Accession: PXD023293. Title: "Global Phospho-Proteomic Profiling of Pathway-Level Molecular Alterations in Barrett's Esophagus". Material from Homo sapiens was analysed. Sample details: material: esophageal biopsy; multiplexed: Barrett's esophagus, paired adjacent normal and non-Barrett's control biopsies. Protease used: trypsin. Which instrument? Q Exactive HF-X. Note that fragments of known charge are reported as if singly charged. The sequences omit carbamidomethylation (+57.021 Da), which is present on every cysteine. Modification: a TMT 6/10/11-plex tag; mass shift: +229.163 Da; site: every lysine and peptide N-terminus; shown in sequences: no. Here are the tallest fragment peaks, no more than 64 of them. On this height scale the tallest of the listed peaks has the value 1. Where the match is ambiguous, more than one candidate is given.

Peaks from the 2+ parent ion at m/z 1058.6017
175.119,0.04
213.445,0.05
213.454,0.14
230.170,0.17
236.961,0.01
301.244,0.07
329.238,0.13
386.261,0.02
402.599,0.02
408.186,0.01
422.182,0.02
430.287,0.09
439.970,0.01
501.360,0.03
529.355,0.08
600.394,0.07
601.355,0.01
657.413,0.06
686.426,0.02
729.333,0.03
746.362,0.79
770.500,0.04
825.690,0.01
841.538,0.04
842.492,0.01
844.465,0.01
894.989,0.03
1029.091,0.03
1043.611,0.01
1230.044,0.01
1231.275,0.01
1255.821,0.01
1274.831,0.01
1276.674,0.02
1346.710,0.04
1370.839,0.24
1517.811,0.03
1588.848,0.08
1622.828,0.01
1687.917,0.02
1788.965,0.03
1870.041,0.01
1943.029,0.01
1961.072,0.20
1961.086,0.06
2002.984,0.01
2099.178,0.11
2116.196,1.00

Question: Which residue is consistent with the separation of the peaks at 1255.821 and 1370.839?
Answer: The residue matching the gap of 115.018 is aspartate (D), residue mass 115.027.

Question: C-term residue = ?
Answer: R, arginine.

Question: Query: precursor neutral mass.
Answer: 2115.189 Da; that is (m/z − 1.00728) times 2.

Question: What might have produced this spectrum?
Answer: VTVAGLAGKDPVQCSR (99%)

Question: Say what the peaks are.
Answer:
y(1) 175.119
cleaved tag 230.170
a(1) 301.244
b(1) 329.238
y(3) 422.182
b(2) 430.287
a(3) 501.360
b(3) 529.355
b(4) 600.394
int AGKD 601.355
b(5) 657.413
y(6)-NH3 729.333
y(6) 746.362
b(6) 770.500
b(7) 841.538
b(9) 1255.821
y(10) 1346.710
b(10) 1370.839
precursor 2116.196

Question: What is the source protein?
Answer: Parkinson disease protein 7 (PARK7, Q99497), residues 33 to 48.

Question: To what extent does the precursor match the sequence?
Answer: Calculation gives m/z 1058.6011, hence an error of +0.6 ppm.

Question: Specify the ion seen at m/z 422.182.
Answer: The identity of the m/z 422.182 peak is y(3): the last 3 residues (CSR), charge 1+.